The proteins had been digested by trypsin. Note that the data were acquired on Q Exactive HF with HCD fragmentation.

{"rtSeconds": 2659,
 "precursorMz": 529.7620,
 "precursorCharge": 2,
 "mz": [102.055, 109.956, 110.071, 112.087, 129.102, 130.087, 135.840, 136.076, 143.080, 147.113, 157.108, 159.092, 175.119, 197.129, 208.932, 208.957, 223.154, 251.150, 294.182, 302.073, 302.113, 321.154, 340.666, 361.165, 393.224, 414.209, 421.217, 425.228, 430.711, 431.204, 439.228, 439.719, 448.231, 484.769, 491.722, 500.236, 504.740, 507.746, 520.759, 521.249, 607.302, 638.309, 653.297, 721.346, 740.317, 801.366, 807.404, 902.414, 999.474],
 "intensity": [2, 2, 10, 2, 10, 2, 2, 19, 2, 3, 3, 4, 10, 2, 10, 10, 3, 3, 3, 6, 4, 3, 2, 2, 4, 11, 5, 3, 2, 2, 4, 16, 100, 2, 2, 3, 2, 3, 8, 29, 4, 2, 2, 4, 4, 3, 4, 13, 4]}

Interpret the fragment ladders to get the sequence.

Converting the precursor at m/z 529.7620 (2+) to neutral mass gives 1057.509 Da.

y series, C-terminal residue first, counted from water plus a proton (19.018):
y 638.309: +619.291 = a gap of unknown composition
y 801.366: +163.057 = Y
y 902.414: +101.048 = T
Going from the last y ion to the whole peptide (MH+): 156.10 = R

b ions read from the N-terminal end; the starting point is a proton (1.007):
b 421.217: +420.210 = a gap of unknown composition
b 607.302: +186.085 = W
b 721.346: +114.044 = N
From the final b ion to the whole peptide (MH+ minus water): 319.16 = a mass that would fit R + Y

Result: RTYWN[gap 319.16], incomplete where a mass is shown.

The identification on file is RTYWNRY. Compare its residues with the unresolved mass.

319.16 Da is RY, whose residues add up to 319.164.
Its calculated mass is 1057.509 Da, and the precursor gives 1057.509.

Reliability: high, 99%
Fragment annotation: y4 at 638.309 | y5 at 801.366 | y6 at 902.414 | b3 at 421.217 | b4 at 607.302 | b5 at 721.346 | b6++ at 439.228 | y2-NH3 at 321.154 | b6-NH3++ at 430.711 | a3 at 393.224 | precursor-H2O++ at 520.759 | precursor-NH3++ at 521.249 | immonium R-NH3 at 112.087 | immonium Y at 136.076 | immonium W at 159.092